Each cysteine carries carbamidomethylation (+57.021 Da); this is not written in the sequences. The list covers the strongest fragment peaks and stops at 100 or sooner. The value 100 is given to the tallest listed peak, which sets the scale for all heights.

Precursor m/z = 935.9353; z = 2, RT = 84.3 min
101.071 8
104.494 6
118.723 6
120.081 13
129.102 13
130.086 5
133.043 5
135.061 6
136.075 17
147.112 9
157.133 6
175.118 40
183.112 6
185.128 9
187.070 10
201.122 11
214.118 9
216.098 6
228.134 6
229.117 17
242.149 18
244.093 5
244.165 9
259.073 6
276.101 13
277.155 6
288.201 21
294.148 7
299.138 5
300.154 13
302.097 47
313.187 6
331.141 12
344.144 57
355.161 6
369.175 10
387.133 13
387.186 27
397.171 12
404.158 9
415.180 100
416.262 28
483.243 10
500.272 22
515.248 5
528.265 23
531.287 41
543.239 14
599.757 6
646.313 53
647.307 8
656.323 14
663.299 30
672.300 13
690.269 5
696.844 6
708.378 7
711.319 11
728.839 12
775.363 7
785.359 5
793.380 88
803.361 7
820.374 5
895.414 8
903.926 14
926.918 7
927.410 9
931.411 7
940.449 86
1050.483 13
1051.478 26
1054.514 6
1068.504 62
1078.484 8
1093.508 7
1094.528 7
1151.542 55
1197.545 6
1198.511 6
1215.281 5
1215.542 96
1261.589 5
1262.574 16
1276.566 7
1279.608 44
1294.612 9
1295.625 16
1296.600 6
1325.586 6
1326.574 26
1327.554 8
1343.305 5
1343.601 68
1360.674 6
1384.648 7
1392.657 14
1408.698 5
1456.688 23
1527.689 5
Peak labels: 101.071 imm(Q), 120.081 imm(F), 157.133 int. AL-CO, 175.118 y1, 185.128 int. AL, 187.070 int. DA, 201.122 a2, 216.098 int. DQ-CO, 229.117 b2, 242.149 int. LQ, 244.093 int. DQ, 276.101 int. QM(ox), 288.201 y2, 300.154 int. DAL, 302.097 int. DDA, 313.187 int. ALQ, 344.144 b3, 387.186 a4, 397.171 b4-H2O, 404.158 int. QM(ox)Q, 415.180 b4, 416.262 y3, 500.272 a5, 528.265 b5, 531.287 y4, 599.757 y9-NH3²⁺, 646.313 y5, 656.323 b6, 663.299 y10-H2O²⁺, 672.300 y10²⁺, 696.844 y11-CH4SO²⁺, 728.839 y11²⁺, 775.363 y6-H2O, 793.380 y6, 803.361 b7, 931.411 b8, 940.449 y7, 1050.483 a9, 1051.478 y8-NH3, 1068.504 y8, 1078.484 b9, 1151.542 y9-CH4SO, 1198.511 y9-NH3, 1215.542 y9, 1279.608 y10-CH4SO, 1325.586 y10-H2O, 1326.574 y10-NH3, 1343.601 y10, 1456.688 y11
ID: IDDALQM(ox)QFFDDQLR
ID confidence: 0.99
Modified residues: oxidation on M7; Elemental formula: C81H123N21O28S; Calculated mass: 1869.8567 Da; Mass error: -0.4 ppm; Share of listed intensity explained: 76%; Bond coverage: 13 of 14; Organism: Marchantia polymorpha; Neutral mass: 1869.856 Da

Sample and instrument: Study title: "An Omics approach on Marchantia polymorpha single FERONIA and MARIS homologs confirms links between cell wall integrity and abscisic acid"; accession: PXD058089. The sample was obtained from Marchantia polymorpha. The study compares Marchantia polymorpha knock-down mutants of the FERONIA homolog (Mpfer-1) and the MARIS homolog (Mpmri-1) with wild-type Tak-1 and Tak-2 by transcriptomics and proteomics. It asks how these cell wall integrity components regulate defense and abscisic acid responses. Recorded for this sample: run type: fraction series; material: thallus with rhizoids; pooled conditions: Tak-1, Tak-2, Mpfer-1, Mpmri-1; extract: strong cation exchange fractionation; fraction: SCX fraction 6. Digested with trypsin. MS instrument: Q Exactive Plus | fragmentation: HCD.